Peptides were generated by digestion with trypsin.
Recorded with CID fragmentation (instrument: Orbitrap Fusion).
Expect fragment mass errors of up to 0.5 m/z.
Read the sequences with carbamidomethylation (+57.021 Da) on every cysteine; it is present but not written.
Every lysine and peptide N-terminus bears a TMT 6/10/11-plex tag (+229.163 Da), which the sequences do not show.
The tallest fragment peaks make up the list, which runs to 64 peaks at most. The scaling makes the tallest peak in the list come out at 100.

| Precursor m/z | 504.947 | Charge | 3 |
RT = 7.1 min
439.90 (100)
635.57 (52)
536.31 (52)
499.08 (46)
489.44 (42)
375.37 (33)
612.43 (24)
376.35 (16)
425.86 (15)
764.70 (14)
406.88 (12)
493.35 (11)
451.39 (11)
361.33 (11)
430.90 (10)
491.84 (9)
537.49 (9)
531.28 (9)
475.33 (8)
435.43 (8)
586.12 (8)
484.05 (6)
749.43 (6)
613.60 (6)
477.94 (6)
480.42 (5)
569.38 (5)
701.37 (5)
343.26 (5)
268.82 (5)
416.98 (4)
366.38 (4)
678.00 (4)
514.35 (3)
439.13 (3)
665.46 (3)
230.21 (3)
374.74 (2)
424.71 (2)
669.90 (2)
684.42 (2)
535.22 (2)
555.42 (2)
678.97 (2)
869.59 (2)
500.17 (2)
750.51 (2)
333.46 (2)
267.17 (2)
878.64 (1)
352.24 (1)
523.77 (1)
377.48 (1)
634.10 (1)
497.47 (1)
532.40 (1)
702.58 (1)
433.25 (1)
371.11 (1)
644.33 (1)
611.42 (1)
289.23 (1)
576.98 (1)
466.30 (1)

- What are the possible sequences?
  #1 LPGDHEVCK (prob. 0.99)

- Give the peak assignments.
  536.31 -> y2, 268.82 -> y2(2+), 635.57 -> y3, 764.70 -> y4, 451.39 -> y5(2+), 586.12 -> y8(2+), 343.26 -> b1, 612.43 -> b4, 749.43 -> b5, 375.37 -> b5(2+), 439.90 -> b6(2+), 489.44 -> b7(2+), 569.38 -> b8(2+), 366.38 -> b5-18(2+), 430.90 -> b6-18(2+), 499.08 -> parent-18(3+), 613.60 -> b4 M+1, 750.51 -> b5 M+1

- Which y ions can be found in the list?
  y2, y3, y4, y5 and y8.

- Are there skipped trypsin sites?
  None were missed.

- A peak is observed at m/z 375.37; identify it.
  m/z 375.37 corresponds to b5(2+), i.e. the first 5 residues (LPGDH), charge 2+.